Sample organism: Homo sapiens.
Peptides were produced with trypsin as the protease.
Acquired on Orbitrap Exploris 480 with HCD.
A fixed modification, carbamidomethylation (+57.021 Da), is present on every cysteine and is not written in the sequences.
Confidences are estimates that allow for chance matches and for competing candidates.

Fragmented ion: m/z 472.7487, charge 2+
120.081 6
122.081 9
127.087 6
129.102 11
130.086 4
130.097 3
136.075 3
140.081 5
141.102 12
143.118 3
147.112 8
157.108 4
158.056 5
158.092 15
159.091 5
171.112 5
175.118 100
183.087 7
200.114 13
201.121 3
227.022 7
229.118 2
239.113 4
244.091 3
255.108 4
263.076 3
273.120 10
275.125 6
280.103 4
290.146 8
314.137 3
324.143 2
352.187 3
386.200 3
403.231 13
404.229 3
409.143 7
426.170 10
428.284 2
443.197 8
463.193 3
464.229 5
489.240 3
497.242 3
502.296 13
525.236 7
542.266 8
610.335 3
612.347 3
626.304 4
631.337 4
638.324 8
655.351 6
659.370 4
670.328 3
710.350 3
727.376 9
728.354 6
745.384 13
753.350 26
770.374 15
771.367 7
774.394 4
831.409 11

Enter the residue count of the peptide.
It has 7 residues.

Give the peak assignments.
m/z 175.12: y(1) +R
m/z 290.15: y(2) +D
m/z 403.23: y(3) +L
m/z 502.30: y(4) +V
m/z 631.34: y(5) +E
m/z 745.38: y(6) +N
m/z 200.11: b(1) +[+43.0058]-R
m/z 443.20: b(3) +NE
m/z 542.27: b(4) +V
m/z 655.35: b(5) +L
m/z 770.37: b(6) +D
m/z 157.11: y(1)-18
m/z 158.09: y(1)-17
m/z 273.12: y(2)-17
m/z 386.20: y(3)-17
m/z 727.38: y(6)-18
m/z 728.35: y(6)-17
m/z 426.17: b(3)-17
m/z 525.24: b(4)-17
m/z 638.32: b(5)-17
m/z 753.35: b(6)-17
m/z 464.23: p-17^2
m/z 201.12: int(EV-28)
m/z 229.12: int(EV)
m/z 244.09: int(NE)

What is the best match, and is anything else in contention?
{"[+43.0058]-RNEVLDR": 0.90}

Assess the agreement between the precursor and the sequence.
Against the calculated m/z of 472.7490, the error is -0.7 ppm.

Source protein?
Spectrin alpha chain, non-erythrocytic 1 (SPTAN1, Q13813), residues 1526 to 1532.

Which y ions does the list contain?
y1, y2, y3, y4, y5 and y6.

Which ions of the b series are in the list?
b1, b3, b4, b5 and b6.